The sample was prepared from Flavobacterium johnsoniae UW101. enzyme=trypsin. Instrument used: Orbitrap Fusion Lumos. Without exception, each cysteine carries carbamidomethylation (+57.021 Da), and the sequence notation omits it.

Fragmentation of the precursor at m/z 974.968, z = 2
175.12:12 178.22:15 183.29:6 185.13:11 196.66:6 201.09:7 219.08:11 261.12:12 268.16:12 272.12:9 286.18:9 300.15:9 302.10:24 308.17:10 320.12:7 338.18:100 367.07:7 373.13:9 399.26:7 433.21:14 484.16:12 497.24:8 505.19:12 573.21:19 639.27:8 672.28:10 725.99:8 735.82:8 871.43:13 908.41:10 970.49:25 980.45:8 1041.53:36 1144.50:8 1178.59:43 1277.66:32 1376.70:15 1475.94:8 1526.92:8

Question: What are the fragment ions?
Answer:
y(1): 175.12
y(2): 338.18
y(7): 871.43
y(8): 970.49
y(9): 1041.53
y(10): 1178.59
y(11): 1277.66
b(3): 302.10
b(4): 373.13
b(6): 573.21
b(7): 672.28
b(9): 908.41
b(5)-H2O: 484.16
internal-AL: 185.13
internal-AE: 201.09
internal-AEA: 272.12
internal-EAV: 300.15
internal-VHA: 308.17

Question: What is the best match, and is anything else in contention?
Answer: ADDAEAVVHAVSFALDYR
Estimated confidence: near certain, 99%

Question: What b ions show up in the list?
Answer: b3, b4, b6, b7 and b9.